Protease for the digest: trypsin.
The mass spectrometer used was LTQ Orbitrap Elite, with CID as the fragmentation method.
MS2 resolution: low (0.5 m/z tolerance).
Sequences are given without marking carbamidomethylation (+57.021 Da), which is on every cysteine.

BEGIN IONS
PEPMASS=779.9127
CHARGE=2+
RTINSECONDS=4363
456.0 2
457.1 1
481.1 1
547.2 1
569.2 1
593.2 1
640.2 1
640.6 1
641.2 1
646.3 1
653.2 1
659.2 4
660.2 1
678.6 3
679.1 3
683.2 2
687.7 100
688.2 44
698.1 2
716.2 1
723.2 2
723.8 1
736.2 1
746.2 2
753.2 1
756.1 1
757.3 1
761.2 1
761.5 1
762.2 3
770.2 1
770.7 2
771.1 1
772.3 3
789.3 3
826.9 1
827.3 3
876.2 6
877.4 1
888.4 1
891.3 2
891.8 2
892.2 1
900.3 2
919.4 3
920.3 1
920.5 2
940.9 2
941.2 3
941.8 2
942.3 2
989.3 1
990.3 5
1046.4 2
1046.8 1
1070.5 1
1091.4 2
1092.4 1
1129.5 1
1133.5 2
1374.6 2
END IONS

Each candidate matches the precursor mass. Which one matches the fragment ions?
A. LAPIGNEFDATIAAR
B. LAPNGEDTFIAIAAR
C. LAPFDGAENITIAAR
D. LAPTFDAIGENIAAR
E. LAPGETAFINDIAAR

The peptide is LAPGETAFINDIAAR (E). For the b and y ions, the match counts are 4 for A, 5 for B, 4 for C, 5 for D and 12 for E.

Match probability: 99%
Matched peaks:
659.2	y(6)
660.2	y(6) 13C
687.7	y(13)++
723.2	y(14)++
772.3	y(7)
900.3	b(9)
919.4	y(8)
920.3	y(8) 13C
990.3	y(9)
1091.4	y(10)
1092.4	y(10) 13C